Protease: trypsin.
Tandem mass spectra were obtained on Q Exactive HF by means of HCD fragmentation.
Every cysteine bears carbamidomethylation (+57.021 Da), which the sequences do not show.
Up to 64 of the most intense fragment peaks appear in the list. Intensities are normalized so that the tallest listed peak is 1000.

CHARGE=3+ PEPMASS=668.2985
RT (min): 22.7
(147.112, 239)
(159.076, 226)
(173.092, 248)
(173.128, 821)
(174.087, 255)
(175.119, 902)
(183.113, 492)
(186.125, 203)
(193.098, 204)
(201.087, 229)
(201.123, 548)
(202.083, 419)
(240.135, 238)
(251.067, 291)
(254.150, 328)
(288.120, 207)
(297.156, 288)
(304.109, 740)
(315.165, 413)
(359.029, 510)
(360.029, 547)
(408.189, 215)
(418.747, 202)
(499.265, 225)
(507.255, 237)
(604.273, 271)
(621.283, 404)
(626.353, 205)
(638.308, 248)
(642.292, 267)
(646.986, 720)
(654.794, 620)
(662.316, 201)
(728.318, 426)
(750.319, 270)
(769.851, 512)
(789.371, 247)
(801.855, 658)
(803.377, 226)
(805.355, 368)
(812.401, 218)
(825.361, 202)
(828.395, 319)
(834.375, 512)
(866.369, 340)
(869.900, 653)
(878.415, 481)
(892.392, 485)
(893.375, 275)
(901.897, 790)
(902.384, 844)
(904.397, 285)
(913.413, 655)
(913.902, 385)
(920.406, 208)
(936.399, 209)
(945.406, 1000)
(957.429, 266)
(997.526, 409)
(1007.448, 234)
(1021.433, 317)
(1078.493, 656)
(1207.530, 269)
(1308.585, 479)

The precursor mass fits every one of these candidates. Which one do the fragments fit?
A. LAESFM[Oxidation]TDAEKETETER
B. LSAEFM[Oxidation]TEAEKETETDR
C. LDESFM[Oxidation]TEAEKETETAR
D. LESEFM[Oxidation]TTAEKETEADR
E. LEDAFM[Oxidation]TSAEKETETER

Option B. Ion types: b and y; matched: 8 for A, 16 for B, 2 for C, 3 for D and 2 for E.

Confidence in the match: almost certain
Fragment assignments:
ion	m/z
int SA	159.076
int AE-CO	173.092
a2	173.128
y1	175.119
b2-H2O	183.113
int AE	201.087
b2	201.123
b3-H2O	254.150
int SAE	288.120
y10^2+	604.273
y5	621.283
y11^2+	654.794
y12^2+	728.318
y6	750.319
y13-CH4SO^2+	769.851
y13^2+	801.855
y14-CH4SO^2+	834.375
y14^2+	866.369
y7	878.415
y15-NH3^2+	893.375
y15^2+	901.897
y16-H2O^2+	936.399
y16^2+	945.406
y8	1007.448
y9	1078.493
y10	1207.530
y11	1308.585
Likely also present: NSLESYAYNM[Oxidation]K, 2+, precursor 668.30. Ions: y1 147.112, b2 202.083, b3 315.165, y3 408.189, y5 642.292, y6 805.355